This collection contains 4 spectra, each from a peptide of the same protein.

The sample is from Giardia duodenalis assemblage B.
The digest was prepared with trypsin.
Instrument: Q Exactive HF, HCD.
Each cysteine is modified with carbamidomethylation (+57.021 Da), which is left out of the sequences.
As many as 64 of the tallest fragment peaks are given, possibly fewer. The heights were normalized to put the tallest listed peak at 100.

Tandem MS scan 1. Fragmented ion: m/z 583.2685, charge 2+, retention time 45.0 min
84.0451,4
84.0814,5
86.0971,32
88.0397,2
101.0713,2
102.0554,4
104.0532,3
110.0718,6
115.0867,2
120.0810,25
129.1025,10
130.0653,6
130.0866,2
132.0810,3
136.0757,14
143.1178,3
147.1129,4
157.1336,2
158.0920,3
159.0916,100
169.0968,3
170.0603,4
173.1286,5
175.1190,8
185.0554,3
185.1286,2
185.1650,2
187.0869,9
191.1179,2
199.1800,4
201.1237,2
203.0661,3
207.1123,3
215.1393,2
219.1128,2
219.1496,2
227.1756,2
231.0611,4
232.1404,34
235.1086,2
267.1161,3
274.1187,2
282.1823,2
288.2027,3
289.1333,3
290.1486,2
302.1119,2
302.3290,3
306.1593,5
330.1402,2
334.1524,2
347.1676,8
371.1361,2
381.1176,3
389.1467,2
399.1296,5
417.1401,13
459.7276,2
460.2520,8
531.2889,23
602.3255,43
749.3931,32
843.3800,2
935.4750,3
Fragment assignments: [(175.1190, "y1"), (232.1404, "y2"), (347.1676, "y3"), (460.2520, "y4"), (531.2889, "y5"), (602.3255, "y6"), (749.3931, "y7"), (935.4750, "y8"), (231.0611, "b2"), (417.1401, "b3"), (158.0920, "y1-NH3"), (330.1402, "y3-NH3"), (459.7276, "y8-NH3++"), (399.1296, "b3-H2O"), (88.0397, "a1"), (203.0661, "a2"), (389.1467, "a3"), (157.1336, "int. AI-CO"), (185.1286, "int. AI"), (191.1179, "int. FA-CO"), (219.1128, "int. FA"), (274.1187, "int. DW-CO"), (290.1486, "int. FAA"), (302.1119, "int. DW"), (306.1593, "int. WF-CO"), (334.1524, "int. WF"), (86.0971, "L/I immonium"), (120.0810, "F immonium"), (159.0916, "W immonium")]
Candidate: DDWFAAIDGR
P(correct): 99%
Close rivals: none

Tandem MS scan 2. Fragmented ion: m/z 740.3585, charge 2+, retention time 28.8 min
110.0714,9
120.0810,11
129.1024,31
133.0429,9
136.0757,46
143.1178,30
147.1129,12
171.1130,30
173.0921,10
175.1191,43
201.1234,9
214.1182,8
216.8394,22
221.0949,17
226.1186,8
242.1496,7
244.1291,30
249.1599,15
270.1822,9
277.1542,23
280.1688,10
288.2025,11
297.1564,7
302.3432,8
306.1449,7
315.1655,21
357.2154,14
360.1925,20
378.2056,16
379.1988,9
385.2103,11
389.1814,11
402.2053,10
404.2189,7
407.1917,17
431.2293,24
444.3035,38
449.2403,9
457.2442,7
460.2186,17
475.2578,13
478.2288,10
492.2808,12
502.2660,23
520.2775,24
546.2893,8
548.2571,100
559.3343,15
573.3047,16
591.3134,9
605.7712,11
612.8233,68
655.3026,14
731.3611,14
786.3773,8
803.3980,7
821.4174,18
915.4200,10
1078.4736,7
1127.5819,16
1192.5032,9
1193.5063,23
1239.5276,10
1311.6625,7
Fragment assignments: [(175.1191, "y1"), (288.2025, "y2"), (444.3035, "y3"), (559.3343, "y4"), (803.3980, "y6"), (402.2053, "y6++"), (548.2571, "y8++"), (605.7712, "y9++"), (655.3026, "y10++"), (171.1130, "b2"), (270.1822, "b3"), (385.2103, "b4"), (1192.5032, "b10"), (786.3773, "y6-NH3"), (915.4200, "y7-NH3"), (1078.4736, "y8-NH3"), (1193.5063, "y9-NH3"), (143.1178, "a2"), (357.2154, "a4"), (731.3611, "parent-H2O++"), (136.0757, "Y immonium")]
Candidate: GLVDYEEDDRLR
P(correct): 99%
Close rivals: none

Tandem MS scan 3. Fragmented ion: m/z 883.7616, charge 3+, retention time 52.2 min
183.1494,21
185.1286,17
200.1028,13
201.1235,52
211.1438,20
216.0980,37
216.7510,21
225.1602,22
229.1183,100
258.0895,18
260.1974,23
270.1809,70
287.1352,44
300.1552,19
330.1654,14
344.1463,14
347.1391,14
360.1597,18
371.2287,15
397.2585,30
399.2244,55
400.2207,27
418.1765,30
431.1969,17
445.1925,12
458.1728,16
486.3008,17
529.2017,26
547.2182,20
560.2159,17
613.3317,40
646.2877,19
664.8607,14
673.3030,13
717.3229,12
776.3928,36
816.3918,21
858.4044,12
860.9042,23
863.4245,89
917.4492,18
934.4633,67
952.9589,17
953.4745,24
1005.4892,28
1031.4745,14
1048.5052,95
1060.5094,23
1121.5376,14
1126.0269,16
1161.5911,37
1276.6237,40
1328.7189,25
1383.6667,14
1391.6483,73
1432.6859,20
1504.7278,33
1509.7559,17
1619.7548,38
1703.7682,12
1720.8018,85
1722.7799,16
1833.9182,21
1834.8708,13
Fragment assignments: [(260.1974, "y2"), (397.2585, "y3"), (613.3317, "y5"), (776.3928, "y6"), (863.4245, "y7"), (934.4633, "y8"), (1048.5052, "y9"), (1161.5911, "y10"), (1276.6237, "y11"), (1391.6483, "y12"), (1504.7278, "y13"), (1619.7548, "y14"), (1720.8018, "y15"), (860.9042, "y15++"), (917.4492, "y16++"), (952.9589, "y17++"), (1060.5094, "y19++"), (1126.0269, "y20++"), (270.1809, "b3"), (399.2244, "b4"), (816.3918, "b8"), (1031.4745, "y9-NH3"), (1703.7682, "y15-NH3"), (371.2287, "a4"), (185.1286, "int. AI"), (200.1028, "int. QA"), (201.1235, "int. VE-CO"), (216.0980, "int. SQ"), (229.1183, "int. VE"), (287.1352, "int. SQA"), (330.1654, "int. ITD"), (344.1463, "int. DLD"), (347.1391, "int. MSQ"), (360.1597, "int. VEM"), (400.2207, "int. SQAI"), (418.1765, "int. MSQA"), (445.1925, "int. TDLD")]
Candidate: AVVEMSQAITDLDDLNASYSEHLK
P(correct): 99%
Close rivals: none

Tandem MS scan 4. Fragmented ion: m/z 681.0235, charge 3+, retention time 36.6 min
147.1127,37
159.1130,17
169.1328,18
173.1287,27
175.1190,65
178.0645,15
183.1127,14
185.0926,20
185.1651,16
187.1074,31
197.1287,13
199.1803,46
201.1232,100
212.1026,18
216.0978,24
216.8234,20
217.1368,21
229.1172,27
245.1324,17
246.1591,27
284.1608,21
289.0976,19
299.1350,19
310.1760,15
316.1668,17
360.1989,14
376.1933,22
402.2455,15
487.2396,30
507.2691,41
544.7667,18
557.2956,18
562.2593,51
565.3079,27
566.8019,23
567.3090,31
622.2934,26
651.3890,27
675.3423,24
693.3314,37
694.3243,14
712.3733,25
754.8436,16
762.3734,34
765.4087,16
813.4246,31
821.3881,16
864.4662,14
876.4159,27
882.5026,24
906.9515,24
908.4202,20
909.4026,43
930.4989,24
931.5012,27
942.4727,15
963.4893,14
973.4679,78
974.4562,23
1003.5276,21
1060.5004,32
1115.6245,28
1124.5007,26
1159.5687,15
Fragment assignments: [(175.1190, "y1"), (376.1933, "y3"), (562.2593, "y5"), (675.3423, "y6"), (762.3734, "y7"), (876.4159, "y8"), (973.4679, "y9"), (487.2396, "y9++"), (1060.5004, "y10"), (1159.5687, "y11"), (185.0926, "b2"), (284.1608, "b3"), (567.3090, "b6-H2O"), (765.4087, "b8-H2O"), (299.1350, "int. SPN")]
Candidate: SPVITSPTVVSPNSIADNSR
P(correct): 99%
Close rivals: none

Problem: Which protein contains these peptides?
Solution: Chromosome segregation protein SMC/ coiled-coil protein (QR46_4594, A0A132NMY2).